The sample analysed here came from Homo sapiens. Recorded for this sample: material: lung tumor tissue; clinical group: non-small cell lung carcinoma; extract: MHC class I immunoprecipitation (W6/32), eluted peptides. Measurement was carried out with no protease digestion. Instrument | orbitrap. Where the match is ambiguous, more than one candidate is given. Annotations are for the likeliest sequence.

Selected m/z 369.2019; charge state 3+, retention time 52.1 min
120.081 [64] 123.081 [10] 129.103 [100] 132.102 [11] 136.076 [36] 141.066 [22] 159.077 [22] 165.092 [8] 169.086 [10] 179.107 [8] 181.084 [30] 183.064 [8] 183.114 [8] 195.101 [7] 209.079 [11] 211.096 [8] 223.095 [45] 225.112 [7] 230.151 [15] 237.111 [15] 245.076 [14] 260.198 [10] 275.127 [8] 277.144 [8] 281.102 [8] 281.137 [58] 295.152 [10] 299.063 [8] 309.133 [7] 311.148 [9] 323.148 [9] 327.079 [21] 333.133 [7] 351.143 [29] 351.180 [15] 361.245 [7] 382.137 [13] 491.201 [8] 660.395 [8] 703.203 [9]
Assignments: 132.10 -> y(1) | 260.20 -> y(2) | 361.25 -> y(3) | 660.40 -> y(6) | 159.08 -> a(2)
Assignment: GEMKAEVTKL
How sure: highly likely, 90%
Modified residues: none
Elemental formula: C47H84N12O16S
Error: -0.9 ppm
Backbone bonds with an ion: 4 of 9
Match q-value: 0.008
From protein: CDK5 regulatory subunit-associated protein 2 (CDK5RAP2, Q96SN8)
Position in protein: 1819-1828
Organism: Homo sapiens